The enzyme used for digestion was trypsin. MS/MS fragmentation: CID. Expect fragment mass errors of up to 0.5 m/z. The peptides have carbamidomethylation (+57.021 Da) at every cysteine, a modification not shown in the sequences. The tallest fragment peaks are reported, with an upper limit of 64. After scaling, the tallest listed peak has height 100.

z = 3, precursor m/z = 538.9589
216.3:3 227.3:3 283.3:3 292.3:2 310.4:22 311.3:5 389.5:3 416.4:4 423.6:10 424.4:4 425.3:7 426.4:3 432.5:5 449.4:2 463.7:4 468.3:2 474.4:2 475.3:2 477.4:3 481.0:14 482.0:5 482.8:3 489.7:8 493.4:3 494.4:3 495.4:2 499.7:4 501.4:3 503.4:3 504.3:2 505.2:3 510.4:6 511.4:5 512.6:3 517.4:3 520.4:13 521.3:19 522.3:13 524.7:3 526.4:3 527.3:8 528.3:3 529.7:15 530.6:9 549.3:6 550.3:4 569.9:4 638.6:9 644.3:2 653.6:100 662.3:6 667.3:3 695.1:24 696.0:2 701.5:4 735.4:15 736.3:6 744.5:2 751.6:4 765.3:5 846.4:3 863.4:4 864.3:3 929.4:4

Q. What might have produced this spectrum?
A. LLLHWGVEGGKDYK (very high)

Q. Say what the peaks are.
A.
310.4  y2
425.3  y3
667.3  y6
638.6  y11^2
695.1  y12^2
477.4  b4
653.6  b12^2
735.4  b13^2

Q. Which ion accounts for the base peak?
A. The ion b12^2 gives the peak at m/z 653.6; it corresponds to the first 12 residues (LLLHWGVEGGKD), charge 2+.